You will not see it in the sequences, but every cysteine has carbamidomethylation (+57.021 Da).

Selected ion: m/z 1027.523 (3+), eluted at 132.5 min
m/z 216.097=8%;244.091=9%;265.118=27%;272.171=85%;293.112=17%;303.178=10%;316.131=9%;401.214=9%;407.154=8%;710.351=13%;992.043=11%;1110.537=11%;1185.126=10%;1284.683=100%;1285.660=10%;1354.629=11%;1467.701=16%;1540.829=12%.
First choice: YENTGFSWLEVTIQKPHLQVHATPER (90%)
Mods: none | Monoisotopic mass: 3079.5516 Da | Explained intensity: 59% | Cleavages seen: 8 of 25 | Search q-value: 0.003 | Observed mass: 3079.547 Da | Stretches of unproven order: Y1-E2, T4-F6, S7-L9, E10-I13, Q14-K15, P16-V20, H21-T23, P24-R26
Peak assignments: 1284.683: y11 | 265.118: a2 | 293.112: b2 | 710.351: y6 | 1540.829: y13 | 992.043: y17++ | 1185.126: y20++ | 244.091: int. EN | 401.214: y3 | 407.154: b3 | 216.097: int. NT

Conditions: The digest was prepared with trypsin. The mass spectrometer was Q Exactive Plus.